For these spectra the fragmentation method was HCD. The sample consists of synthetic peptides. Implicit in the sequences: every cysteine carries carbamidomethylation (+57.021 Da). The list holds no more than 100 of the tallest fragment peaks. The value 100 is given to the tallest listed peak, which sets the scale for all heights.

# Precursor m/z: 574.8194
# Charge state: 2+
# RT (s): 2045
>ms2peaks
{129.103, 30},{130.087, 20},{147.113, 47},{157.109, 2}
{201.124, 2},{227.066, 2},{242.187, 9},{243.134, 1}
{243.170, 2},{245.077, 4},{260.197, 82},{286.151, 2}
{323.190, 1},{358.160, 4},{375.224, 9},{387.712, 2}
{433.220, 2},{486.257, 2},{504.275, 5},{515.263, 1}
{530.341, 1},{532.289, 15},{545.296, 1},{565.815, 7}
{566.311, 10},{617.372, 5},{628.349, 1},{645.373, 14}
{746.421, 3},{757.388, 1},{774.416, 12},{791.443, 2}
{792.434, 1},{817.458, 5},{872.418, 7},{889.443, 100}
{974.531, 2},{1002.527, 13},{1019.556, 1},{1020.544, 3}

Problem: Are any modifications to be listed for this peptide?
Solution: No, nothing to report.

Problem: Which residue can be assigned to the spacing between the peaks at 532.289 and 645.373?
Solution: The observed gap, 113.084, agrees with the residue mass of leucine or isoleucine (L/I), 113.084.

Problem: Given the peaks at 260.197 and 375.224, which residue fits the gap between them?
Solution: Observed difference: 115.027. Matching residue: aspartate (D). Residue mass: 115.027.

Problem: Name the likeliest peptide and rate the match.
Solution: {"REFVIEDLK": 0.99}

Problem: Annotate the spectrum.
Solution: 889.443 -> b(7), 260.197 -> y(2), 147.113 -> y(1), 129.103 -> y(1)-H2O, 130.087 -> y(1)-NH3, 532.289 -> b(4), 645.373 -> b(5), 1002.527 -> b(8), 774.416 -> b(6), 566.311 -> precursor-NH3^2+, 375.224 -> y(3), 242.187 -> y(2)-H2O, 872.418 -> b(7)-NH3, 565.815 -> precursor-H2O^2+, 245.077 -> int(ED), 358.160 -> int(IED), 746.421 -> a(6), 433.220 -> b(3), 974.531 -> a(8), 286.151 -> b(2), 243.170 -> y(2)-NH3, 227.066 -> int(ED-H2O), 387.712 -> b(6)^2+, 486.257 -> y(4)-H2O, 323.190 -> b(5)^2+, 515.263 -> b(4)-NH3, 243.134 -> int(IE), 757.388 -> b(6)-NH3, 628.349 -> b(5)-NH3

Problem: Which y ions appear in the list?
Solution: y1, y2 and y3.

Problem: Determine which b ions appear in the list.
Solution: b2, b3, b4, b5, b6, b7 and b8.

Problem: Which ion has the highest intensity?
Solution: Identity of m/z 889.443: b(7) - the first 7 residues (REFVIED), charge 1+.

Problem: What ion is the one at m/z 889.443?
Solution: At m/z 889.443: b(7), corresponding to the first 7 residues (REFVIED), charge 1+.